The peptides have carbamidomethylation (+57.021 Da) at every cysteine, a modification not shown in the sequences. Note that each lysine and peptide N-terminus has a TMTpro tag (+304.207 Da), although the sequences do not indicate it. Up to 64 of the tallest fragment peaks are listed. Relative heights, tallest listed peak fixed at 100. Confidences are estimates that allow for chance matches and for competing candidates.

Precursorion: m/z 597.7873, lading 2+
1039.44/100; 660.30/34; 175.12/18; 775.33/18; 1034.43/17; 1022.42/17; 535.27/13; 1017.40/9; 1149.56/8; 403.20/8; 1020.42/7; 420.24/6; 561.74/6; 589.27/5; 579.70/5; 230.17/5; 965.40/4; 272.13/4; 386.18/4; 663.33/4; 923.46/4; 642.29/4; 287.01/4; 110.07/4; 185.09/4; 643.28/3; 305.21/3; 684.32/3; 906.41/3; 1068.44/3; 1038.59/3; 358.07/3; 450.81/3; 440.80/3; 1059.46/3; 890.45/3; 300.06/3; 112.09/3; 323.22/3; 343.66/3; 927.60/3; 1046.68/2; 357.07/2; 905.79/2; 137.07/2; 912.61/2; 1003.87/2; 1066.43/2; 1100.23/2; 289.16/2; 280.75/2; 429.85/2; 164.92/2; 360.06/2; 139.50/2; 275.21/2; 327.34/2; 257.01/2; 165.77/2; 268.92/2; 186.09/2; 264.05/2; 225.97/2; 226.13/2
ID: DDQENNR
Confidence in the match: 99%
Share of listed intensity explained: 33%; Bonds covered: 6 of 6; Protein: Rho GTPase-activating protein 7 (Dlc1, E9PXD2); Residues: 260-266; Observed mass: 1193.560 Da
What each peak is: 112.09 is R-NH3 immonium, 175.12 is y1, 272.13 is y2-NH3, 289.16 is y2, 305.21 is cleaved tag, 386.18 is y3-NH3, 403.20 is y3, 420.24 is b1, 535.27 is b2, 589.27 is precursor-NH3^2, 642.29 is y5-H2O, 643.28 is y5-NH3, 660.30 is y5, 663.33 is b3, 775.33 is y6, 906.41 is b5

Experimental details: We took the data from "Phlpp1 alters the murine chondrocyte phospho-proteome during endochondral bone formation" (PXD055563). The specimen is from Mus musculus. Experimental condition: material: chondrocytes; extract: total protein (unenriched); fraction: 11. Digestion protease: trypsin. Mass spectrometer used: Orbitrap Fusion Lumos.